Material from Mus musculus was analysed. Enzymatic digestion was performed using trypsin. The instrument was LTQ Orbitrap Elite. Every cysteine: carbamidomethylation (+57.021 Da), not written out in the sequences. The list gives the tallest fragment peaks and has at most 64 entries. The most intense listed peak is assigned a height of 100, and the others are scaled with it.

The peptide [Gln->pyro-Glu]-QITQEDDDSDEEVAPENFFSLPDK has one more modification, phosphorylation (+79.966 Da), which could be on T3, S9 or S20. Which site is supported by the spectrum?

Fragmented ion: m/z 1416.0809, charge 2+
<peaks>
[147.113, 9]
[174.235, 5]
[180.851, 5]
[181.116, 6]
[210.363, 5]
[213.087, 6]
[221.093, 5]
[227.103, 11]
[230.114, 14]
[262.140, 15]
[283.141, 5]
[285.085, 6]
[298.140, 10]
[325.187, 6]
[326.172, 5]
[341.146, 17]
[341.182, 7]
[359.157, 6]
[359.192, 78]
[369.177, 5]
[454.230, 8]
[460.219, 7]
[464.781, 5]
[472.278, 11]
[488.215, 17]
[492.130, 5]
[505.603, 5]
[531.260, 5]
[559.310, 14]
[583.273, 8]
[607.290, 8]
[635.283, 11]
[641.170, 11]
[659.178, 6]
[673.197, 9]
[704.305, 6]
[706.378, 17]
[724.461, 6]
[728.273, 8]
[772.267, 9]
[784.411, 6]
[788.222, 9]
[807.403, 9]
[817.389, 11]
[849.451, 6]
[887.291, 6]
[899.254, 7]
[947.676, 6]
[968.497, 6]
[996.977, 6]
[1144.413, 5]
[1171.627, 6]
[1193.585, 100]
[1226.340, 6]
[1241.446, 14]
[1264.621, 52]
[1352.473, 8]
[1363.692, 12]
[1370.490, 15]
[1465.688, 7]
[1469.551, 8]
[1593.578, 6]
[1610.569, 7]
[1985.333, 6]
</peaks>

The peptide is [Gln->pyro-Glu]-QITQEDDDS[Phospho]DEEVAPENFFSLPDK, with the modification on S9. Judged by b3 at 326.172, b4 at 454.230 and b5 at 583.273, the fit is to S9 and not to T3. What is seen for y6 at 706.378, y10 at 1193.585 and y11 at 1264.621 fits S9 and does not fit S20.

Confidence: 99%
Fragment annotation: y10 1193.585; y3 359.192; y11 1264.621; internal PENF 488.215; internal PEN 341.146; y6 706.378; y2 262.140; b12-98 1370.490; b11-98 1241.446; y5 559.310; internal TQ 230.114; y12 1363.692; y4 472.278; internal PE 227.103; internal PENFF 635.283; internal APE 298.140; y1 147.113; b5 583.273; b13-98 1469.551; b4 454.230; y3-18 341.182; internal PD 213.087; internal TQE 359.157; b3 326.172